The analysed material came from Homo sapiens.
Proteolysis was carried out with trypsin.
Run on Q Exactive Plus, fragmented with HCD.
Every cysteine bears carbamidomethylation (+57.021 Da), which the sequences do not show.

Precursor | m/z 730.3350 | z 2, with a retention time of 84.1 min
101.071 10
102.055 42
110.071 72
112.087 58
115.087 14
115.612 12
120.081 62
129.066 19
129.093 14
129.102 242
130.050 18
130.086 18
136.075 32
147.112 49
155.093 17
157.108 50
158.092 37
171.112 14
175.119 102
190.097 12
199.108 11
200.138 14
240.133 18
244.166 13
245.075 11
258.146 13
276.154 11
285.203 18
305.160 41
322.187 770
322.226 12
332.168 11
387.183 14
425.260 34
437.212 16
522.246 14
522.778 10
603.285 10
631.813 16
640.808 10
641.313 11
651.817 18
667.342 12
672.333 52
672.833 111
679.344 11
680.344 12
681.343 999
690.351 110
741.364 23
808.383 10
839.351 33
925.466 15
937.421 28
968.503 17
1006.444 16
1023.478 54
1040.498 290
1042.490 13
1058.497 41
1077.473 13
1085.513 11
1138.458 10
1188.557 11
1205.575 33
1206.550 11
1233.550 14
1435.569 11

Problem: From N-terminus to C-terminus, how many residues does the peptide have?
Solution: It has 11 residues.

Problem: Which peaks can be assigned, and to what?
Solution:
175.119  y1
322.187  y2
437.212  y3
679.344  y5
808.383  y6
937.421  y7
285.203  b2
1138.458  b9
157.108  y1-H2O
158.092  y1-NH3
305.160  y2-NH3
1006.444  y8-H3PO4
1077.473  y9-H3PO4
1205.575  y10-H3PO4
603.285  y10-H3PO4^2
425.260  b4-H3PO4
925.466  b8-H3PO4
1040.498  b9-H3PO4
681.343  precursor-H3PO4^2
200.138  int(KA)
245.075  int(ED)
102.055  imm(E)
112.087  imm(R-NH3)
120.081  imm(F)

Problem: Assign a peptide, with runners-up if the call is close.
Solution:
1. RKAS(ph)EEIEDFR (prob. 0.99)

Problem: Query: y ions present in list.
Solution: y1, y2, y3, y5, y6 and y7.

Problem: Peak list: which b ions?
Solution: b2 and b9.

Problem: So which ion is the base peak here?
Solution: The annotation at m/z 681.343 is precursor-H3PO4^2, which stands for the whole peptide after loss of phosphoric acid.

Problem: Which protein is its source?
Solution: Intraflagellar transport protein 43 homolog (IFT43, Q96FT9), residues 75 to 85.